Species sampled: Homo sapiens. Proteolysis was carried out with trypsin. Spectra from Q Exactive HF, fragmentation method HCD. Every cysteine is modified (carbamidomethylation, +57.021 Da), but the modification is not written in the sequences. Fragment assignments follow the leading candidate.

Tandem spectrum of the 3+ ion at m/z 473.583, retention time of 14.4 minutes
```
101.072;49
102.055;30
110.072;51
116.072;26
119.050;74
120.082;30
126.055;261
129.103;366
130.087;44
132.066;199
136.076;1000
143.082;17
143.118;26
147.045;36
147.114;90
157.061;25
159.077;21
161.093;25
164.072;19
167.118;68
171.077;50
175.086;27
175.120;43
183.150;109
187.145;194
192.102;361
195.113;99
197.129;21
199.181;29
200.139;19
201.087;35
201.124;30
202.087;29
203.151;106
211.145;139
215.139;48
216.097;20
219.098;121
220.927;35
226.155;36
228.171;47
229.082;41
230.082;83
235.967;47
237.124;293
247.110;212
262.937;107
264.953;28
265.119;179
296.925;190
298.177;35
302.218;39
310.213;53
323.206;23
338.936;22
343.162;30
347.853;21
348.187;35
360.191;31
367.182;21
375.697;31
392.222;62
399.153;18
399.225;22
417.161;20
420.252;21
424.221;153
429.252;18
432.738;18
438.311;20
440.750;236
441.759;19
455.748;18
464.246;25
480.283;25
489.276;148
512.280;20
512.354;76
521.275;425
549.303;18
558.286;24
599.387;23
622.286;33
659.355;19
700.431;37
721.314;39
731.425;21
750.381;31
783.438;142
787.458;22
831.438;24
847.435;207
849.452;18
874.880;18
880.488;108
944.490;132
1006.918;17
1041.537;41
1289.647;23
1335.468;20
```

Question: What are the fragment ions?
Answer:
147.11	y1
622.29	y5
750.38	y6
375.70	y6++
847.44	y7
424.22	y7++
944.49	y8
1041.54	y9
521.28	y9++
347.85	y9+++
265.12	b2
129.10	y1-H2O
130.09	y1-NH3
200.14	y2-H2O
201.12	y2-NH3
558.29	y5-CH4SO
367.18	y6-NH3++
783.44	y7-CH4SO
392.22	y7-CH4SO++
880.49	y8-CH4SO
489.28	y9-CH4SO++
247.11	b2-H2O
360.19	b3-H2O
237.12	a2
323.21	internal PPK
549.30	internal PPPKE
101.07	imm. Q
102.06	imm. E
136.08	imm. Y

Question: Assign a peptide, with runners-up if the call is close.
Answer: YTIPPPKEQM[+15.9949]AK (99%)